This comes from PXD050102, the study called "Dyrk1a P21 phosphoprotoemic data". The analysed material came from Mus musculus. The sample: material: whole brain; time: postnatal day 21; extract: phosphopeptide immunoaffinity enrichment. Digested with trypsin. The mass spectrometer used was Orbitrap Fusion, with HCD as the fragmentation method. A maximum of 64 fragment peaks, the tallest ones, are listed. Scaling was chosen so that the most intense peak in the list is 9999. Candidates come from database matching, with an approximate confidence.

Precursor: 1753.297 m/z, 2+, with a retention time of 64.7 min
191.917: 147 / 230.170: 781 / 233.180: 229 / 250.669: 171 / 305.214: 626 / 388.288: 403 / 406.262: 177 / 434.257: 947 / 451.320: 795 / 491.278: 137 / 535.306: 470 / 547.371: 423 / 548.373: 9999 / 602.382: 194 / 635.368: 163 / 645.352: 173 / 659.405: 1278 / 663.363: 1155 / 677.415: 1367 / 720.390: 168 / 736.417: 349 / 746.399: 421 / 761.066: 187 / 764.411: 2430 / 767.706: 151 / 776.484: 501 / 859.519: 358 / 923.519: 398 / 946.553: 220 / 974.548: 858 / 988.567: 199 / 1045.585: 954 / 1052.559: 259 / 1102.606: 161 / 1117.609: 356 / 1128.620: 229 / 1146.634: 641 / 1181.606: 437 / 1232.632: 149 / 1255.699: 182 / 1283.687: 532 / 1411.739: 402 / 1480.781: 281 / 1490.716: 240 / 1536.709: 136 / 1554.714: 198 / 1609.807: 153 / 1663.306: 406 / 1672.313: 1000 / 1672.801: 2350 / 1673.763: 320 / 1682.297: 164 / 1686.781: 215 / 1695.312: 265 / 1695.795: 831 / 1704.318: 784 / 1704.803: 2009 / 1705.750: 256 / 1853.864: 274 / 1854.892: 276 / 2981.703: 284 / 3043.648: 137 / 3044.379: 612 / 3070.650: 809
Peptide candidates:
#1 [+304.2071]-ETQTPLATHQS[+79.9663]EEDEEDEEM[+15.9949]VEPK[+304.2071] (firm)
Modified residues: a TMTpro tag on the N-terminus, phosphorylation on S11, oxidation on M20 and a TMTpro tag on K24 | Elemental formula: C130[13C]14H228N31[15N]4O61PS | Intensity explained: 66% | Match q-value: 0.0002 | Protein's organism: Mus musculus | Measured neutral mass: 3504.579 Da
Ions assigned: y1 at 451.320, y2 at 548.373, y3 at 677.415, y4 at 776.484, y5 at 923.519, y6 at 1052.559, y7 at 1181.606, y10 at 1554.714, b1 at 434.257, b2 at 535.306, b3 at 663.363, b4 at 764.411, b6 at 974.548, b7 at 1045.585, b8 at 1146.634, b9 at 1283.687, b10 at 1411.739, y3-H2O at 659.405, y5-CH4SO at 859.519, y6-CH4SO at 988.567, y7-CH4SO at 1117.609, y8-CH4SO at 1232.632, y10-CH4SO at 1490.716, y10-H2O at 1536.709, b3-H2O at 645.352, b4-H2O at 746.399, b8-H2O at 1128.620, b11-H3PO4 at 1480.781, b12-H3PO4 at 1609.807, a1 at 406.262, a3 at 635.368, a4 at 736.417, a6 at 946.553, a9 at 1255.699, intact tag at 305.214